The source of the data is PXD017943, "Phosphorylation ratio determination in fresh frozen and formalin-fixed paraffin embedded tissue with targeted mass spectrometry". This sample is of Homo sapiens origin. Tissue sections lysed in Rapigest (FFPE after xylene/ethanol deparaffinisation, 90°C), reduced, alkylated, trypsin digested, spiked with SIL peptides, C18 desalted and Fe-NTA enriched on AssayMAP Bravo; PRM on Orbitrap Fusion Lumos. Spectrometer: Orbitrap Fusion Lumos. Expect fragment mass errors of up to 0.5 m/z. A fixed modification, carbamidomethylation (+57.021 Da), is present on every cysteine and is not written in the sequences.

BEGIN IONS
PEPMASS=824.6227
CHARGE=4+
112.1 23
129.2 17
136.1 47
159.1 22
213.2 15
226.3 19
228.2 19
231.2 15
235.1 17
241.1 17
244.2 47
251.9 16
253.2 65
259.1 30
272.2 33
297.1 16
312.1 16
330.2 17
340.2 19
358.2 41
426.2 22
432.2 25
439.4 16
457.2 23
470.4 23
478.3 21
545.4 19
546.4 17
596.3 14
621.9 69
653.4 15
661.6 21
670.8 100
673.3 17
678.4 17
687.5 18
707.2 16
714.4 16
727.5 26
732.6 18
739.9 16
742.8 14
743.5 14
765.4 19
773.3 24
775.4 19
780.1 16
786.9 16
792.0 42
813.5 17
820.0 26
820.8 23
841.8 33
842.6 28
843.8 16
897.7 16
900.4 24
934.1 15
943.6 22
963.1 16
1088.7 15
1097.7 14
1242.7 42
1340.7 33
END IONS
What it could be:
1. EEVVEQGELNATEEVWIPGEGHPES[+79.9663]PEPK (prob. 99%)
Modified residues: phosphorylation on S25 | Chemical formula: C140H212N35O55P | Error: +0.3 ppm | Matched intensity: 43% | Bond coverage: 10 of 28 | Species: Homo sapiens
Marked peaks:
670.8 → y12^2
621.9 → y12-H3PO4^2
244.2 → y2
1242.7 → y12-H3PO4 or y23-H3PO4^2
358.2 → b3
1340.7 → y12
259.1 → b2
727.5 → y13^2
432.2 → y7^2
900.4 → b8
457.2 → b4
470.4 → y4
159.1 → imm W
765.4 → y7-H3PO4
226.3 → y2-H2O
340.2 → b3-H2O
241.1 → b2-H2O
678.4 → y13-H3PO4^2
129.2 → y1-H2O
330.2 → a3
714.4 → b6
231.2 → a2